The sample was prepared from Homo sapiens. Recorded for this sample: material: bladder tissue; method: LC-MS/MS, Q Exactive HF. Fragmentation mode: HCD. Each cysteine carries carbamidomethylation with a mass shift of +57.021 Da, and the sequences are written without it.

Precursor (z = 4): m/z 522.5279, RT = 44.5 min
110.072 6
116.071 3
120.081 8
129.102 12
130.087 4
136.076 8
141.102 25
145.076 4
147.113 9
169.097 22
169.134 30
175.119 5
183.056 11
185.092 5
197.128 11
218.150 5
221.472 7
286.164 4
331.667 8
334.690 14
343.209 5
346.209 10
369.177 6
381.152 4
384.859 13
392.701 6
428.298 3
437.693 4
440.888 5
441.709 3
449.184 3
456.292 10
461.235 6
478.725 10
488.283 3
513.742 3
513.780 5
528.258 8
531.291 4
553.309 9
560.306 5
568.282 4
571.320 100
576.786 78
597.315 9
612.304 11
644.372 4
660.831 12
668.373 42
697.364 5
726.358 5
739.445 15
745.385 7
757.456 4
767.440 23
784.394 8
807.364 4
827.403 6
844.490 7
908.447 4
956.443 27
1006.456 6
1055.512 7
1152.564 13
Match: RSVIDPVPAPVGDSHVDGAAK, probability 0.99
Elemental formula: C90H147N27O30 | Theoretical neutral mass: 2086.0807 Da | Explained intensity: 80% | Backbone bonds with an ion: 16 of 20 | Protein match: Serine/threonine-protein kinase PAK 2 (PAK2, Q13177) | Organism: Homo sapiens
Annotation: {"110.07": "H immonium", "129.10": "y1-H2O", "130.09": "y1-NH3", "141.10": "internal PA-CO", "147.11": "y1", "169.10": "internal PA", "169.13": "internal PV-CO", "197.13": "internal PV", "218.15": "y2", "286.16": "b5^2+", "334.69": "b6^2+", "343.21": "b3", "346.21": "y4", "369.18": "internal PVGD", "384.86": "y12^3+", "392.70": "y8^2+", "428.30": "a4", "440.89": "y14^3+", "456.29": "b4", "461.24": "y5", "478.73": "y10^2+", "528.26": "y11^2+", "553.31": "b5-H2O", "560.31": "y6", "571.32": "b5", "576.79": "y12^2+", "612.30": "y13^2+", "660.83": "y14^2+", "668.37": "b6", "697.36": "y7", "739.45": "a7", "767.44": "b7", "784.39": "y8", "956.44": "y10", "1055.51": "y11", "1152.56": "y12"}